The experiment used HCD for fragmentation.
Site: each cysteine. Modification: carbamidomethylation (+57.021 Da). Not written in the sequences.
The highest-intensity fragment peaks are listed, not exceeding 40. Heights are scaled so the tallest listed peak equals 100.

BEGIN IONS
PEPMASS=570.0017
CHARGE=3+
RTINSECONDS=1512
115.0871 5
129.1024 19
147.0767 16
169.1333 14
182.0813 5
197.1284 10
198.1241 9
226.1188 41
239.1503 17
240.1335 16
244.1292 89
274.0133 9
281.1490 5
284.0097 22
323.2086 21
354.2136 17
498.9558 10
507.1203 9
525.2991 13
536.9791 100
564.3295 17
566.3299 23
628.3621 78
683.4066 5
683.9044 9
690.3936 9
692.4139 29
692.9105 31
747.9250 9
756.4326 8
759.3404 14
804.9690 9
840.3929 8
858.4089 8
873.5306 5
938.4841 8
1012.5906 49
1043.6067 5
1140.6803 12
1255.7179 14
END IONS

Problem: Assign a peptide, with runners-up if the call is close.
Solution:
1) VPQKPERPPLPPKPQ: 99%

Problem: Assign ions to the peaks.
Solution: y(14)^3+ at 536.9791, y(2) at 244.1292, y(11)^2+ at 628.3621, y(9)-NH3 at 1012.5906, y(2)-H2O at 226.1188, y(12)^2+ M+1 at 692.9105, y(12)^2+ at 692.4139, y(5) at 566.3299, int(PPK) at 323.2086, precursor-NH3^3+ at 564.3295, y(3)-H2O at 354.2136, y(1) at 147.0767, y(11) at 1255.7179, a(2) at 169.1333, b(2) at 197.1284, y(13)-NH3^2+ at 747.9250, y(14)^2+ at 804.9690, int(PERPPL) at 690.3936, y(13)^2+ at 756.4326, y(12)-H2O^2+ at 683.4066